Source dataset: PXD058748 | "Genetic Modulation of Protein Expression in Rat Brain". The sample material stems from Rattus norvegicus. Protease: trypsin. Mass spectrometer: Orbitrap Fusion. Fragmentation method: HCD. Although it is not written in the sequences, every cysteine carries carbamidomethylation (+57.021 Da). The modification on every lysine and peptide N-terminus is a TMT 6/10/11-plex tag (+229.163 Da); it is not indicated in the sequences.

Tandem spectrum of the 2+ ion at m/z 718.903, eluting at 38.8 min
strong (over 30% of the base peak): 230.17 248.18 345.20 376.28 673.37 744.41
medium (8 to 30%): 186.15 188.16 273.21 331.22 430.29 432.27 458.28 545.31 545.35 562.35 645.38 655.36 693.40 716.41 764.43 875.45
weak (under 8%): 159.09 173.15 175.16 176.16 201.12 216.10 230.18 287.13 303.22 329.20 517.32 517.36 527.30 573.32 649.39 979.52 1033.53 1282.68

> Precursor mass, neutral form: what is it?
1435.791 Da, found by subtracting 1.00728 from the m/z and multiplying the difference by 2.

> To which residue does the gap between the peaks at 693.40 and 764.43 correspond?
Observed difference: 71.03. Matching residue: alanine (A). Residue mass: 71.04.

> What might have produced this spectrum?
  DLSQAMWK [0.99]

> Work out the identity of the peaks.
y1 = 376.28, y2 = 562.35, y3 = 693.40, y4 = 764.43, y6 = 979.52, b1 = 345.20, b2 = 458.28, b3 = 545.31, b4 = 673.37, b5 = 744.41, b6 = 875.45, b3-H2O = 527.30, b4-H2O = 655.36, a2 = 430.29, a3 = 517.32, a4 = 645.38, a5 = 716.41, int LS = 201.12, int SQ = 216.10, int SQA = 287.13, imm W = 159.09, intact tag = 230.17

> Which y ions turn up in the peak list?
y1, y2, y3, y4 and y6.